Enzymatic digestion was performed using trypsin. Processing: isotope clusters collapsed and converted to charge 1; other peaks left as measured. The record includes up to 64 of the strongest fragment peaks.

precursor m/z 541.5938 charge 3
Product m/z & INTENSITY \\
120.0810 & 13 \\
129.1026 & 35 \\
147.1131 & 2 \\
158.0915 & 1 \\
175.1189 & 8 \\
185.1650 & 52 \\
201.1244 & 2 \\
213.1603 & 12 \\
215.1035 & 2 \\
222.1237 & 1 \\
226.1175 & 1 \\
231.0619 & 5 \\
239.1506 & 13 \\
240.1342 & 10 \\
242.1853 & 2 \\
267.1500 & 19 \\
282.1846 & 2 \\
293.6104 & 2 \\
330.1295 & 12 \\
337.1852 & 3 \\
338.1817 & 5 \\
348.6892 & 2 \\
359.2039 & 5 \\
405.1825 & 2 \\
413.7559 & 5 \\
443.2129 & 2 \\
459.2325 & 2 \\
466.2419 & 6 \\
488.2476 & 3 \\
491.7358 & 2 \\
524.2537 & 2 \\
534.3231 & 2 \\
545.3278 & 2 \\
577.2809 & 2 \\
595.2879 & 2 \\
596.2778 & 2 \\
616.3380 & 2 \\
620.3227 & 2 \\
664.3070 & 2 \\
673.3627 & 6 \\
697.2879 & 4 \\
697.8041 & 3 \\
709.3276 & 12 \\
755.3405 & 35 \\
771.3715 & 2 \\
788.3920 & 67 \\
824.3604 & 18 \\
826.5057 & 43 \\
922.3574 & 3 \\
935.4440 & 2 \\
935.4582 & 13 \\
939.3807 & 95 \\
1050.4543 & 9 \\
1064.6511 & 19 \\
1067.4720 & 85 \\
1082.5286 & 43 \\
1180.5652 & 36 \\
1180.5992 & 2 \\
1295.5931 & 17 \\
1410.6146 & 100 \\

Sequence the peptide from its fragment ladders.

Precursor at m/z 541.5938 and 3+, hence neutral mass 1621.760 Da.

The y ions, taken from the C-terminus, build up from water plus a proton (19.018):
y1 175.1189: +156.1011 = R
y2 338.1817: +163.0628 = Y
y3 466.2419: +128.0602 = Q
y4 595.2879: +129.0460 = E
y5 709.3276: +114.0397 = N
y6 824.3604: +115.0328 = D
y7 939.3807: +115.0203 = D
y8 1067.4720: +128.0913 = K
y9 1180.5652: +113.0932 = L/I
y10 1295.5931: +115.0279 = D
y11 1410.6146: +115.0215 = D
The gap from the last y ion to the whole peptide (MH+) is 212.15, which corresponds to perhaps L/I + V (order unknown)

The b-ion series, read from the N-terminus, with a start of 1.007 (one proton):
b2 213.1603: +212.1530 = perhaps L/I + V (order unknown)
b4 443.2129: +230.0526 = tentatively D + D

Reading, N- to C-terminus: [212.1530]DDLKDDNEQYR (unresolved stretches are given as masses). Each L may be isoleucine.

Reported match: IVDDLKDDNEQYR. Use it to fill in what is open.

Gap 212.1530 -> IV (212.152)
The peptide's calculated mass is 1621.758 Da.

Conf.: 99%
Peak labels: 158.0915 y(1)-NH3; 175.1189 y(1); 185.1650 a(2); 213.1603 b(2); 215.1035 internal VD; 231.0619 internal DD; 242.1853 internal LK; 330.1295 internal VDD; 338.1817 y(2); 443.2129 b(4); 466.2419 y(3); 577.2809 y(4)-H2O; 595.2879 y(4); 697.2879 y(11)-NH3(2+); 709.3276 y(5); 755.3405 y(12)(2+); 824.3604 y(6); 922.3574 y(7)-NH3; 939.3807 y(7); 1050.4543 y(8)-NH3; 1067.4720 y(8); 1180.5652 y(9); 1295.5931 y(10); 1410.6146 y(11)